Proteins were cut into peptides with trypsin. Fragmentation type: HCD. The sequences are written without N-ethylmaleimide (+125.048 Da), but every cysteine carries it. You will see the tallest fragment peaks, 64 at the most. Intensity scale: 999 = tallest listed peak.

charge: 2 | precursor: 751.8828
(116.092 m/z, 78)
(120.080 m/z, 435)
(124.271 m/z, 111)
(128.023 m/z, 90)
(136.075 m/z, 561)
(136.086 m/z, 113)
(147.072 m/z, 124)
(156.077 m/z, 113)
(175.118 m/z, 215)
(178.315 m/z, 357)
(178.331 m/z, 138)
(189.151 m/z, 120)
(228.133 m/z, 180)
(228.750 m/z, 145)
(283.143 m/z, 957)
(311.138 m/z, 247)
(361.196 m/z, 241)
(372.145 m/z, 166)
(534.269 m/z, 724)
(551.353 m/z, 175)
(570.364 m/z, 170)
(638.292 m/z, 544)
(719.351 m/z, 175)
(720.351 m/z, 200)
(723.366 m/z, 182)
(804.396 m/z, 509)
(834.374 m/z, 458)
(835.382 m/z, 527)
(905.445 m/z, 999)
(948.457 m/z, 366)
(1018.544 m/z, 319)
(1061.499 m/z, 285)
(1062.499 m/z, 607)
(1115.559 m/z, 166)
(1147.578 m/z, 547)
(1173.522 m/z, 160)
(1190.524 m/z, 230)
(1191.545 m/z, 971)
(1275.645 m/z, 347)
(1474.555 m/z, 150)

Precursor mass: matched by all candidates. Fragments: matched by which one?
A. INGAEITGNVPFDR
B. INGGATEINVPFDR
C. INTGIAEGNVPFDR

Choice A, INGAEITGNVPFDR.

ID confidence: 99%
Annotated peaks: 120.080 imm(F), 175.118 y1, 228.133 b2, 534.269 y4, 804.396 y7, 905.445 y8, 1018.544 y9, 1147.578 y10, 1275.645 y12